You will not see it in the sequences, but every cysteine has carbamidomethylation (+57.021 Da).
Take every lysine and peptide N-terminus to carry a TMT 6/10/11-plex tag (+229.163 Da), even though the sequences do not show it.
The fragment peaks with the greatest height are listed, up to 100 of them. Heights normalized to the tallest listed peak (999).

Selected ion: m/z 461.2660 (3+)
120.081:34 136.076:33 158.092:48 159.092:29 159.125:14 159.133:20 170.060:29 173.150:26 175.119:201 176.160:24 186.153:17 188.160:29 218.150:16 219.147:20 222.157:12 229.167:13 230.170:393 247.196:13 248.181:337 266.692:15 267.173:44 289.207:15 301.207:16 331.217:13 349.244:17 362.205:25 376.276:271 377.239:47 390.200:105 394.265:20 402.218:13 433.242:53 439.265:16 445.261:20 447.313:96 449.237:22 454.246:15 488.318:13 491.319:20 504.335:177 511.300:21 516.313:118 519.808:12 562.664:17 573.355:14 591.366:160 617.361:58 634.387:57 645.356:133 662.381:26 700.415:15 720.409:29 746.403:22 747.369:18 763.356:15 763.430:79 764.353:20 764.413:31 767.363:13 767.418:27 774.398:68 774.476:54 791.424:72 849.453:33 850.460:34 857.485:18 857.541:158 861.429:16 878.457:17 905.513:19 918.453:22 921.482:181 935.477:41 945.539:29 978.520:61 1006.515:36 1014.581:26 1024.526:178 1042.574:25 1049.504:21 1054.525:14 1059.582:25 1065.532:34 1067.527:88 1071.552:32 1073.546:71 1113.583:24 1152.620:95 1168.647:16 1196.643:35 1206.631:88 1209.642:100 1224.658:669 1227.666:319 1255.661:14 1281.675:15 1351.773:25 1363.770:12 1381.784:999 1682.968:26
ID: FREESGAK
Probability correct: 99%
Modified residues: only the fixed ones | Chemical formula: C55[13C]8H102N14[15N]2O18 | Monoisotopic mass: 1380.7767 Da | Mass error: -0.4 ppm | Intensity explained: 44% | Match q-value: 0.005
Assigned peaks: y1 (376.276), y2 (447.313), y3 (504.335), y4 (591.366), y5 (720.409), y6 (849.453), b1 (377.239), b2^2 (267.173), b3 (662.381), b4 (791.424), b5 (878.457), b6 (935.477), b7 (1006.515), y4-18 (573.355), b2-17 (516.313), b3-17 (645.356), b4-17 (774.398), b5-17 (861.429), b6-17 (918.453), a1 (349.244), a3 (634.387), a4 (763.430), a5 (850.460), a7 (978.520), precursor (1381.784), imm F (120.081), tag ion (230.170)

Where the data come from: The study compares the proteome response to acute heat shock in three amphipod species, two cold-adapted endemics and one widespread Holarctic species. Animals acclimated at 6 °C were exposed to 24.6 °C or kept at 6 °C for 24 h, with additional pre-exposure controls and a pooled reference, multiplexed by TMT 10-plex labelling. Recorded for this sample: organism: Eulimnogammarus cyaneus; material: whole body; mixed conditions: heat shock (24.6 °C, 24 h), control 6 °C before and after exposition, pooled reference. Protease: trypsin. Instrument: Q Exactive. Charge deconvolution was applied to those fragments whose charge was readable.